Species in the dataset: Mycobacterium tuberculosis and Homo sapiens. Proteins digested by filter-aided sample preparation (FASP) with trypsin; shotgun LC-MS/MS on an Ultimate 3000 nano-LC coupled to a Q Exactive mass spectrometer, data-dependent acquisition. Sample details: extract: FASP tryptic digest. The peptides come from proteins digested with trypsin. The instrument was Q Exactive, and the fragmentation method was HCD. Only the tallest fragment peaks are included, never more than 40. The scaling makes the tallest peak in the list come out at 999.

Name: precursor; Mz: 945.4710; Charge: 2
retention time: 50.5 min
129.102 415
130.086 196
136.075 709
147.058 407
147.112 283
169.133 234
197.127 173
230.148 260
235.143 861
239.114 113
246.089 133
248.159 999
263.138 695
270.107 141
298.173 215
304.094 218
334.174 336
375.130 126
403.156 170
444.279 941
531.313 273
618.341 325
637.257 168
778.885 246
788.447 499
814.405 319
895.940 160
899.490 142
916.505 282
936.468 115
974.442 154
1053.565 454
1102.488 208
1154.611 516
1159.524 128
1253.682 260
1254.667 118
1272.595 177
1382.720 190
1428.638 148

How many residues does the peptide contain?
Residues: 17.

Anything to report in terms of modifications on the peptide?
Yes. On the peptide: propionamide on C4.

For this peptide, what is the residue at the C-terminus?
Lysine (K)

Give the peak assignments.
y1 147.112; y2 248.159; y4 444.279; y5 531.313; y6 618.341; y8 788.447; y9 916.505; y10 1053.565; y11 1154.611; y12 1253.682; y13 1382.720; y14++ 778.885; y15++ 814.405; y16++ 895.940; b2 263.138; b3 334.174; b5 637.257; b8 974.442; b9 1102.488; b10 1159.524; b11 1272.595; y1-H2O 129.102; y1-NH3 130.086; y2-H2O 230.148; b13-H2O 1428.638; a2 235.143; prec-H2O++ 936.468; int. PV-CO 169.133; int. PV 197.127; int. TH 239.114; int. AC[Propionamide] 246.089; int. PVT 298.173; int. C[Propionamide]E 304.094; int. AC[Propionamide]E 375.130; Y immonium 136.075

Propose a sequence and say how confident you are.
1. VYAC[Propionamide]EVTHQGLSSPVTK	90%

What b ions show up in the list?
b2, b3, b5, b8, b9, b10 and b11.

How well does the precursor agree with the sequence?
The expected m/z is 945.4749, making the error -4.2 ppm.